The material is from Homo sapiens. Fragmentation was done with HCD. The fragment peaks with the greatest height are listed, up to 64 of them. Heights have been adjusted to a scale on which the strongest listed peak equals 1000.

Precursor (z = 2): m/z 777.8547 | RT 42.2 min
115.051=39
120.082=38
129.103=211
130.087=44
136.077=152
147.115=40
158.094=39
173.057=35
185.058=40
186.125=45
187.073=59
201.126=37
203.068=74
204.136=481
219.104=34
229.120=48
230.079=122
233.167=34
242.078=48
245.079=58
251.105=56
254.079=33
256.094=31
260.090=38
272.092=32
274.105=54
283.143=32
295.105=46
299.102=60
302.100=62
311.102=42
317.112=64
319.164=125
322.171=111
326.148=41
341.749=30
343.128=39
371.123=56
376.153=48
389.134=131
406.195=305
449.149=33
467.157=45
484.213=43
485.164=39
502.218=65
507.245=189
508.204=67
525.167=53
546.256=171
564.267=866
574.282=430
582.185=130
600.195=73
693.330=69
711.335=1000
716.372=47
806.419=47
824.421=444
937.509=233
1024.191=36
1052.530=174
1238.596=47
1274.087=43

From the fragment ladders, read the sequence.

Precursor (2+) at m/z 777.8547: neutral mass 1553.695 Da.

y-ion ladder, read starting at the C-terminus, from H2O plus a proton (19.018):
y1 147.115: +128.097 = K
y2 204.136: +57.021 = G
y3 319.164: +115.028 = D
y4 406.195: +87.031 = S
y5 507.245: +101.050 = T
y6 564.267: +57.022 = G
y7 711.335: +147.068 = F
y8 824.421: +113.086 = L/I
y9 937.509: +113.088 = L/I
y10 1052.530: +115.021 = D
y? 1238.596: +186.066 = possibly W, or A + D, or E + G
MH+ - last y ion: 316.11 = a stretch that the mass alone does not identify

b series read N-terminus first; origin at a proton (1.007):
b? 115.051: +114.044 = a mass that would fit N, or G + G
b? 230.079: +115.028 = D
b? 317.112: +87.033 = S

Partial sequence: <gap 114.044>DS<gap 186.066>DLLFGTSDGK. Mass does not tell L from I, so L stands for either.

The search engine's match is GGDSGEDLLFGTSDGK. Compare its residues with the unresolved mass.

114.044 = GG (calculated 114.043)
186.066 = GE (calculated 186.064)
Its calculated mass is 1553.685 Da, and the precursor gives 1553.695.

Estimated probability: 0.99
Explained peaks:
  115.051 b2
  120.082 imm(F)
  129.103 y1-H2O
  130.087 y1-NH3
  147.115 y1
  173.057 int. GD
  185.058 int. DS-H2O
  186.125 y2-H2O
  187.073 int. GE
  201.126 int. DL-CO
  203.068 int. DS
  204.136 y2
  229.120 int. DL
  230.079 b3
  242.078 int. GDS-H2O
  245.079 int. ED
  256.094 int. SGE-H2O
  260.090 int. GDS
  274.105 int. SGE
  299.102 b4-H2O
  302.100 int. GED
  317.112 b4
  319.164 y3
  389.134 int. DSGE
  406.195 y4
  485.164 b6-H2O
  507.245 y5
  546.256 y6-H2O
  564.267 y6
  600.195 b7-H2O
  693.330 y7-H2O
  711.335 y7
  824.421 y8
  937.509 y9
  1052.530 y10
  1238.596 y12